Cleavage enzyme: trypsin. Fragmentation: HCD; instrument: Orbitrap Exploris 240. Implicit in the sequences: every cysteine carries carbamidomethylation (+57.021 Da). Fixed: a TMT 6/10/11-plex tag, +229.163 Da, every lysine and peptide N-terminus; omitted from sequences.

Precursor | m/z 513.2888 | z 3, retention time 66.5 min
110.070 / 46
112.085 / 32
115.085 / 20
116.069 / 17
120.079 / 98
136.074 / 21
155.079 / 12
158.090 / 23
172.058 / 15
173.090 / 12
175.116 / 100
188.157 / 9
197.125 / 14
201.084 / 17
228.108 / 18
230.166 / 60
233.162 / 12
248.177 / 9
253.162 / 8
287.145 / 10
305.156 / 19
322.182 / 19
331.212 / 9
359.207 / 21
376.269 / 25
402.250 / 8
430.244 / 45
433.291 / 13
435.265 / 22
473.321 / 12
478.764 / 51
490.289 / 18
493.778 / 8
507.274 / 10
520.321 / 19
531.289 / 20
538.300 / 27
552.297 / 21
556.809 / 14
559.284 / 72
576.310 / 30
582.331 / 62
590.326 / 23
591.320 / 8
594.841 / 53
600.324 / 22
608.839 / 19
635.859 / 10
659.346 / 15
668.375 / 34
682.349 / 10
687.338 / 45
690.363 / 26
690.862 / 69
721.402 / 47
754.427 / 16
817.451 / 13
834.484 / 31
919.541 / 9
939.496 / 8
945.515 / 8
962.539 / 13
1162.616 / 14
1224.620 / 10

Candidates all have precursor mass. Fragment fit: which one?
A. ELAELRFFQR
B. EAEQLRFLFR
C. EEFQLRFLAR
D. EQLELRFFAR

B, i.e. EAEQLRFLFR. The b and y ions that match come to 3 for A, 13 for B, 3 for C and 3 for D.

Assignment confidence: confident
Explained peaks:
* 112.085 = imm(R-NH3)
* 120.079 = imm(F)
* 158.090 = y1-NH3
* 173.090 = AE-CO internal
* 175.116 = y1
* 201.084 = AE internal
* 230.166 = cleaved tag
* 305.156 = y2-NH3
* 322.182 = y2
* 331.212 = a1
* 359.207 = b1
* 402.250 = a2
* 430.244 = b2
* 435.265 = y3
* 478.764 = b6(2+)
* 490.289 = y7(2+)
* 531.289 = a3
* 552.297 = b7(2+)
* 559.284 = b3
* 582.331 = y4
* 590.326 = y9(2+)
* 600.324 = b8-NH3(2+)
* 608.839 = b8(2+)
* 659.346 = a4
* 687.338 = b4
* 721.402 = y5-NH3
* 834.484 = y6-NH3
* 939.496 = b6-NH3
* 962.539 = y7-NH3
* 1162.616 = y9-NH3